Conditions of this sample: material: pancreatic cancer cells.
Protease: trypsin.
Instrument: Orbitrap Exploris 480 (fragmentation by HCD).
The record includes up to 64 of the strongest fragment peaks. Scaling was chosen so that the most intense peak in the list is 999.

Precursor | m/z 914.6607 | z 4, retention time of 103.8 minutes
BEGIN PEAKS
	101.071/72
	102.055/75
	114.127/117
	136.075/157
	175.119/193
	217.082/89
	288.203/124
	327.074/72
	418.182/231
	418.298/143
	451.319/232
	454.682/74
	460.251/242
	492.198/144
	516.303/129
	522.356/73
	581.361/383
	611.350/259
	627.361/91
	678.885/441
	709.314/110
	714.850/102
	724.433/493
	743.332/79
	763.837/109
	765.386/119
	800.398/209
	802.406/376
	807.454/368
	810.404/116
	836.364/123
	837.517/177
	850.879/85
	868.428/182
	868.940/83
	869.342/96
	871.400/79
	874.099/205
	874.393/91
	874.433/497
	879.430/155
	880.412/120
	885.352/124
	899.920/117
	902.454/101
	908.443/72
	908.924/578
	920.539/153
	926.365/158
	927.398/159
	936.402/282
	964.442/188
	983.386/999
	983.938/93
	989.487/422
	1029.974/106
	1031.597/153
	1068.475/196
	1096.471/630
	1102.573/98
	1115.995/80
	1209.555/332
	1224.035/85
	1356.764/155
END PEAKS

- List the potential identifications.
  [TMTpro]-C[Carbamidomethyl]EDC[Carbamidomethyl]GGLLSEGDNQGC[Carbamidomethyl]Y[Phospho]PLDGHILC[Carbamidomethyl]K[TMTpro], probability 99%

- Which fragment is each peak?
  101.071: immonium Q
102.055: immonium E
136.075: immonium Y
217.082: internal SE
451.319: y1
516.303: y6^2+
611.350: y2
678.885: y9^2+
709.314: b3
724.433: y3
800.398: y10^2+
837.517: y4
869.342: b4
871.400: y11-H2O^2+
880.412: y11^2+
899.920: y12-H2O^2+
908.924: y12^2+
926.365: b5
964.442: y13-NH3^2+
983.386: b6
1029.974: y14^2+
1031.597: y6
1068.475: a7
1096.471: b7
1115.995: y16^2+
1209.555: b8
1224.035: y18^2+
1356.764: y9

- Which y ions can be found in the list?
  y1, y2, y3, y4, y6, y9, y10, y11, y12, y14, y16 and y18.

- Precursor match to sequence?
  The computed m/z is 914.6600; the error is therefore +0.8 ppm.

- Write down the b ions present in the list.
  b3, b4, b5, b6, b7 and b8.